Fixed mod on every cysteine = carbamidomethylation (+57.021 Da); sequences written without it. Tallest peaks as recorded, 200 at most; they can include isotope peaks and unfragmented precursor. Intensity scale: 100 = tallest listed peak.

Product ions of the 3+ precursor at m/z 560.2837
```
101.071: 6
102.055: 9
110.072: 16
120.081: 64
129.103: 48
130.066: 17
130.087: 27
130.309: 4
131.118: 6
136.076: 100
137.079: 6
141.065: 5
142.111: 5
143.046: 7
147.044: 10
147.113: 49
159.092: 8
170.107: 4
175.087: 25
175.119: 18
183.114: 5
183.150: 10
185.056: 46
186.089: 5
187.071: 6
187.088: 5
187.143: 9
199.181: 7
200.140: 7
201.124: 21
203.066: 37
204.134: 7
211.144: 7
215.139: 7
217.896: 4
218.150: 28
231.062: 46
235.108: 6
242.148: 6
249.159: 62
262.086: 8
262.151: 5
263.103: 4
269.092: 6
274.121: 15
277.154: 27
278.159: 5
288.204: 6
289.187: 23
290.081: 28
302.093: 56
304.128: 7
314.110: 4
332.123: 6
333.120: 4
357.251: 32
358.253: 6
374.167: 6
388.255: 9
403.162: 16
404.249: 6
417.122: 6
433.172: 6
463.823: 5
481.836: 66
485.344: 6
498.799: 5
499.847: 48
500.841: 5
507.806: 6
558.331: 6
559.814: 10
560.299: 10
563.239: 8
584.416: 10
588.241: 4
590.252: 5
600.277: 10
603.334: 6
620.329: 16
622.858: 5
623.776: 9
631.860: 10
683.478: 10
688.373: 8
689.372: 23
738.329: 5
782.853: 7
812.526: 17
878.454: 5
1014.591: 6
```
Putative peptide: DDADFTW(ox)EVVKPLK (90%)
Mass error: +2.5 ppm
Bonds covered: 11 of 13
Precursor neutral mass: 1677.829 Da
Stretches of unproven order: P12-L13
Fragment matches: 147.113 -> y1 | 357.251 -> y3 | 485.344 -> y4 | 584.416 -> y5 | 683.478 -> y6 | 812.526 -> y7 | 1014.591 -> y8 | 507.806 -> y8(2+) | 558.331 -> y9(2+) | 631.860 -> y10(2+) | 689.372 -> y11(2+) | 231.062 -> b2 | 302.093 -> b3 | 417.122 -> b4 | 129.103 -> y1-H2O | 130.087 -> y1-NH3 | 498.799 -> y8-H2O(2+) | 622.858 -> y10-H2O(2+) | 203.066 -> a2 | 433.172 -> int(TW(ox)E) | 102.055 -> Imm-E | 120.081 -> Imm-F | 159.092 -> Imm-W | 358.253 -> y3 13C

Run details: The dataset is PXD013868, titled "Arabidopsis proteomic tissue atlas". Sample origin: Arabidopsis thaliana. Recorded for this sample: strain: Columbia-0; genotype: wild type. The digesting enzyme was trypsin. Spectra were acquired by HCD fragmentation; the instrument was Q Exactive HF.